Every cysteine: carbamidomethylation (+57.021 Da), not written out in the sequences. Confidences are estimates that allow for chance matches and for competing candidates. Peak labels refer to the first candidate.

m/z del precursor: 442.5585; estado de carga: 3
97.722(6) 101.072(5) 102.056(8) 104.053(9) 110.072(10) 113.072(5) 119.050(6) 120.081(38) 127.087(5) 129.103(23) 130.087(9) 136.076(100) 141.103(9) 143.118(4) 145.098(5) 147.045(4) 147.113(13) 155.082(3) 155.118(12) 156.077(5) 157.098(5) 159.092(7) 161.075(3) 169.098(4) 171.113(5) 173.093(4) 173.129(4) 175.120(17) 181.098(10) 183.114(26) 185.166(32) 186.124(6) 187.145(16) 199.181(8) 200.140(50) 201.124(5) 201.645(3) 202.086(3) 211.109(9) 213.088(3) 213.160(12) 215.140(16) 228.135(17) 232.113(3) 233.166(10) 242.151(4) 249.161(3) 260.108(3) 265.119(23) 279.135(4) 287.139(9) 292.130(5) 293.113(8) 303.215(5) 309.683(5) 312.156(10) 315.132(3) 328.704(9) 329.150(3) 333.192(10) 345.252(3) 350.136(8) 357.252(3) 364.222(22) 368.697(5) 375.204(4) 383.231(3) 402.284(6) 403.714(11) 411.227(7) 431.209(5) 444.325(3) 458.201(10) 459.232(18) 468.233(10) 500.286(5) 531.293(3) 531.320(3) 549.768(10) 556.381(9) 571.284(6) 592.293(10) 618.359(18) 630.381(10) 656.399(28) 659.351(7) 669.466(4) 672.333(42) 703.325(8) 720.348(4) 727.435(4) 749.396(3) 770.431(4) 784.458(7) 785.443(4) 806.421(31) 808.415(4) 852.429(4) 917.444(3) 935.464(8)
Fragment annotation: 102.056 (imm E), 104.053 (imm M), 136.076 (imm Y), 175.120 (y1+), 200.140 (a2+), 201.645 (y3++), 211.109 (b2-NH3+), 228.135 (b2+), 303.215 (y2+), 309.683 (y5++), 350.136 (internal-YEG), 375.204 (y6++), 402.284 (y3+), 403.714 (y7++), 459.232 (y8-H2O++), 468.233 (y8++), 531.320 (y4+), 549.768 (y9++), 618.359 (y5+), 749.396 (y6+), 806.421 (y7+), 917.444 (y8-H2O+), 935.464 (y8+)
ID: NLYEGMSEVKR
Confidence in the match: 99%
Precursor error: +6.9 ppm; Intensity explained: 35%; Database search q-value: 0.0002; From protein: Uncharacterized protein (NEMVEDRAFT_v1g243995, A7SAL8); Protein positions: 248-258; Taxon: Nematostella vectensis; Order taken from the database: N1-L2

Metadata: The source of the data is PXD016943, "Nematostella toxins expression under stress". The sample is from Nematostella vectensis. Recorded for this sample: material: whole polyps (3 females pooled); strain: North Carolina population; treatment: control (20 °C, normal conditions). Protease for the digest: trypsin. The instrument in this experiment was Q Exactive; ions were fragmented by HCD.